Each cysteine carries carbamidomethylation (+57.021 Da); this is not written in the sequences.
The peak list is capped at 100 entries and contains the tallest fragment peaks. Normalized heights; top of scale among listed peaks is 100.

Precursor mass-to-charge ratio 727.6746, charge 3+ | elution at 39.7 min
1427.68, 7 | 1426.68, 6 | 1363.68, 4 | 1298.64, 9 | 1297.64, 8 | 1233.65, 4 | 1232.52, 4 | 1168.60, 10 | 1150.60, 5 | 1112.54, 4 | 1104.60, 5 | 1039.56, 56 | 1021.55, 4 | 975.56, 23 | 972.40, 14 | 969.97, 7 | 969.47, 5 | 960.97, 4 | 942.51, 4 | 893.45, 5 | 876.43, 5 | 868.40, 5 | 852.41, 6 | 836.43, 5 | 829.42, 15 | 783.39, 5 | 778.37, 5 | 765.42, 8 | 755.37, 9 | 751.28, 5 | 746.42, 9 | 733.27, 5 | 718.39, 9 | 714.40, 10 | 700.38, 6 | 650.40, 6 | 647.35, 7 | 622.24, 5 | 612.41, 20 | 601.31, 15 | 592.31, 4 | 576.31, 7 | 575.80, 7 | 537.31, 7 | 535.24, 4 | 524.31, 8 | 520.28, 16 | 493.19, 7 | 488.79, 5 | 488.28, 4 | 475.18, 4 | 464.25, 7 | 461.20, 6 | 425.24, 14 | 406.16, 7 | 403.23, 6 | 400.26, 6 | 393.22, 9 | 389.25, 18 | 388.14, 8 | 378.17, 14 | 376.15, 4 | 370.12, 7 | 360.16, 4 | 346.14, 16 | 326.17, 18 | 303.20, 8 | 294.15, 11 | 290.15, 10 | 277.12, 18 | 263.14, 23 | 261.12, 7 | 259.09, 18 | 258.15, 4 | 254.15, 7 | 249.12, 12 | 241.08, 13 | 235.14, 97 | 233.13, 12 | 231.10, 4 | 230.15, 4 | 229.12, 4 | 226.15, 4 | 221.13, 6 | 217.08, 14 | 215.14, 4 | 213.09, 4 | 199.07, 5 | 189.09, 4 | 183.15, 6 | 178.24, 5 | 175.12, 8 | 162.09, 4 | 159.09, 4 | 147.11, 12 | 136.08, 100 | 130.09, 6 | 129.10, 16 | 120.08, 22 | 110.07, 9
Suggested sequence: YVDTFEEEEPIDIHAVM[+15.9949]K
P(correct): 0.99
Molecular formula: C97H145N21O34S
Calculated mass: 2179.9984 Da
Cleavages seen: 15 of 17
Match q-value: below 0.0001
Fragment ions:
- 110.07: Imm-H
- 120.08: Imm-F
- 129.10: y1-H2O
- 130.09: y1-NH3
- 136.08: Imm-Y
- 147.11: y1
- 189.09: DT-CO internal
- 199.07: DT-H2O internal
- 217.08: DT internal
- 221.13: TF-CO internal
- 229.12: ID internal
- 230.15: y2-CH4SO
- 231.10: EE-CO internal
- 235.14: a2
- 241.08: EE-H2O internal
- 249.12: TF internal
- 259.09: EE internal
- 263.14: b2
- 277.12: y2-NH3
- 294.15: y2
- 326.17: PID internal
- 360.16: b3-H2O
- 370.12: EEE-H2O internal
- 378.17: b3
- 388.14: EEE internal
- 393.22: y3
- 400.26: y4-CH4SO
- 406.16: FEE internal
- 461.20: b4-H2O
- 464.25: y4
- 488.28: y9-CH4SO 2+
- 493.19: DTFE internal
- 520.28: y9 2+
- 537.31: y5-CH4SO
- 575.80: y10-H2O 2+
- 576.31: PIDIH internal
- 601.31: y5
- 647.35: PIDIHA internal
- 650.40: y6-CH4SO
- 714.40: y6
- 765.42: y7-CH4SO
- 778.37: y13 2+
- 829.42: y7
- 942.51: y8
- 975.56: y9-CH4SO
- 1021.55: y9-H2O
- 1039.56: y9
- 1104.60: y10-CH4SO
- 1150.60: y10-H2O
- 1168.60: y10
- 1233.65: y11-CH4SO
- 1297.64: y11
- 1298.64: y11 13C
- 1426.68: y12
- 1427.68: y12 13C

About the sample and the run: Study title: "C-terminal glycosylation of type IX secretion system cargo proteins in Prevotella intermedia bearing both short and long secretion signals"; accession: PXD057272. Sample from Prevotella intermedia ATCC 25611 = DSM 20706. Sample conditions: strain: ATCC 25611; medium: brain-heart infusion and tryptic soy broth with hemin, vitamin K and cysteine; time: 24 h growth. The proteins underwent trypsin digestion. MS used: Orbitrap Fusion Lumos.